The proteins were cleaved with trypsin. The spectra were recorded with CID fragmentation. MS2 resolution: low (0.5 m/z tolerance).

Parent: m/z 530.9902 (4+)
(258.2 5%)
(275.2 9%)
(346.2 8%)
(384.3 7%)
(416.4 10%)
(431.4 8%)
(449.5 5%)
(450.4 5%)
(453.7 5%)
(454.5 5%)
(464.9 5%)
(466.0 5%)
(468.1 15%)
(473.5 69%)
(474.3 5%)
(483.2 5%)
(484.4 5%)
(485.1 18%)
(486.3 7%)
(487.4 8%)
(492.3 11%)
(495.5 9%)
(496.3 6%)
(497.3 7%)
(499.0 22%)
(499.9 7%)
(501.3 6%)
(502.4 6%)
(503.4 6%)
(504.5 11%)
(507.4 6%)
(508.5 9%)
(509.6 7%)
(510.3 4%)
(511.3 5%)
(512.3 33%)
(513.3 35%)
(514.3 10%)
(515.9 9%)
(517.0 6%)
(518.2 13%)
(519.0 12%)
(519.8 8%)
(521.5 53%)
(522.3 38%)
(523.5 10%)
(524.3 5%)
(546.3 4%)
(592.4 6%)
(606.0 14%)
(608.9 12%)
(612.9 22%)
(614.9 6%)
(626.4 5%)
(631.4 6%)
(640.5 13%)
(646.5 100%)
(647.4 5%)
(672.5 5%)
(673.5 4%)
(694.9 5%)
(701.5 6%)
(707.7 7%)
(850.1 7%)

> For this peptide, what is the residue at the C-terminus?
Arginine (R)

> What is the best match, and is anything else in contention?
AITHFHADEGHEETDQQR (prob. 99%)

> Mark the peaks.
258.2 is a3+, 431.4 is y3+, 492.3 is b13+++, 518.2 is y13+++, 546.3 is y4+, 606.0 is y10-H2O++, 608.9 is b11++, 612.9 is y15+++, 614.9 is y10++, 646.5 is y16+++, 672.5 is y11++